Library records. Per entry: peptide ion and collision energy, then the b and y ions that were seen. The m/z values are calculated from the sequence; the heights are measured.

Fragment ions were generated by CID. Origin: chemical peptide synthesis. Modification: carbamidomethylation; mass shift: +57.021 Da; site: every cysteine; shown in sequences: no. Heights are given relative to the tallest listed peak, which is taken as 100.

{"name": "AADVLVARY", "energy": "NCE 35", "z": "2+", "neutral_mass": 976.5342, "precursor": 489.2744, "moz": [182.081, 258.108, 338.182, 357.177, 398.737, 409.219, 418.237, 470.261, 508.288, 569.329, 621.372, 640.366, 720.440, 796.468, 835.467], "relInt": [38, 10, 20, 31, 84, 55, 2, 53, 69, 35, 57, 16, 6, 100, 12], "ann": ["y1", "b3", "y2", "b4", "b8^2+", "y3", "y7^2+", "b5", "y4", "b6", "y5", "b7", "y6", "b8", "y7"]}

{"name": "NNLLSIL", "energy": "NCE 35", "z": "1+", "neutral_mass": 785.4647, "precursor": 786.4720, "moz": [342.177, 445.302, 455.261, 542.293, 558.386, 655.377, 672.429], "relInt": [27, 7, 36, 30, 9, 100, 4], "ann": ["b3", "y4", "b4", "b5", "y5", "b6", "y6"]}

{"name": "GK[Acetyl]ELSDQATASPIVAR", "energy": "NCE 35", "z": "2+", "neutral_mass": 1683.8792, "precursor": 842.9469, "moz": [246.156, 345.224, 357.177, 436.211, 443.261, 458.309, 470.261, 486.735, 507.291, 522.254, 555.361, 557.293, 564.804, 565.770, 608.320, 614.296, 642.393, 664.862, 670.838, 672.320, 713.430, 720.372, 729.383, 755.891, 800.378, 814.478, 871.416, 885.515, 972.463, 1013.574, 1043.500, 1128.601, 1130.532, 1215.633, 1328.717, 1340.669, 1439.738, 1457.759, 1510.775], "relInt": [4, 14, 8, 2, 2, 4, 10, 1, 3, 2, 76, 12, 3, 2, 3, 7, 100, 4, 3, 13, 37, 5, 18, 5, 23, 54, 16, 31, 22, 18, 49, 20, 40, 21, 12, 11, 15, 8, 8], "ann": ["y2", "y3", "b3", "b8^2+", "y9^2+", "y4", "b4", "b9^2+", "y10^2+", "b10^2+", "y5", "b5", "y11^2+", "b11^2+", "y12^2+", "b12^2+", "y6", "y13^2+", "b13^2+", "b6", "y7", "b14^2+", "y14^2+", "b15^2+", "b7", "y8", "b8", "y9", "b9", "y10", "b10", "y11", "b11", "y12", "y13", "b13", "b14", "y14", "b15"]}